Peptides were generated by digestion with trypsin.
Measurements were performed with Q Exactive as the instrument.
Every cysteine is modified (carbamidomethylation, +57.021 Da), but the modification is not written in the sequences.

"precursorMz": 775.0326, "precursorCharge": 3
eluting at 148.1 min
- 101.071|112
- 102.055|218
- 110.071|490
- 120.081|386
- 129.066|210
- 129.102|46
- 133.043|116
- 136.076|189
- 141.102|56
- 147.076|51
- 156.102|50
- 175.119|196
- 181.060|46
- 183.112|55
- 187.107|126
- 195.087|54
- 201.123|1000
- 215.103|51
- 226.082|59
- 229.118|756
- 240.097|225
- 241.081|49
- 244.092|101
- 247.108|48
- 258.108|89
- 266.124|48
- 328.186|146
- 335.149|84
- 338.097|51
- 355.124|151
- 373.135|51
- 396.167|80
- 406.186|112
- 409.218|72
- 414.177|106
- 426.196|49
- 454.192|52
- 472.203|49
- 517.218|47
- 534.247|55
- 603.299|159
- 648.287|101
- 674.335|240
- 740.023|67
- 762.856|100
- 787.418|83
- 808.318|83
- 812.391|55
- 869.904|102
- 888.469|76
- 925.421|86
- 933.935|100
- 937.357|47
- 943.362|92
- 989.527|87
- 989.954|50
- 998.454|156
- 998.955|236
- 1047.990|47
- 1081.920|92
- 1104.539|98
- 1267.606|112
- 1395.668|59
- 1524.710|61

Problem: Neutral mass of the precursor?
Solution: 2322.076 Da, from (m/z − 1.00728) × 3.

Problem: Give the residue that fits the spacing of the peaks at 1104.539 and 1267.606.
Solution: Gap of 163.067 observed, consistent with residue mass 163.063 for tyrosine (Y).

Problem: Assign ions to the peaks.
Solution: 175.119 is y1, 409.218 is y3, 603.299 is y5, 674.335 is y6, 787.418 is y7, 888.469 is y8, 1104.539 is y10, 1267.606 is y11, 1395.668 is y12, 1524.710 is y13, 762.856 is y13++, 812.391 is y14++, 869.904 is y15++, 933.935 is y16++, 998.454 is y17++, 1047.990 is y18++, 229.118 is b2, 328.186 is b3, 925.421 is y16-NH3++, 201.123 is a2, 129.066 is internal AG, 187.107 is internal DV-CO, 195.087 is internal GH, 215.103 is internal DV, 240.097 is internal EQ-H2O, 244.092 is internal QD, 258.108 is internal EQ, 266.124 is internal AGH, 355.124 is internal EQD-H2O, 373.135 is internal EQD, 472.203 is internal VEQD, 101.071 is imm. Q, 102.055 is imm. E, 110.071 is imm. H, 120.081 is imm. F, 136.076 is imm. Y, 998.955 is y17++ M+1

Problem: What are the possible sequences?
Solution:
* DLVEQDVEQYDTTIAGHSFR, probability 99%
Further peaks fit a co-eluting peptide: EFHYGGCEGNDNRFDSFEECNQACR (4+, m/z 775.30): 335.149 is y2, 406.186 is y3, 414.177 is b3, 534.247 is y4, 648.287 is y5, 808.318 is y6, 937.357 is y7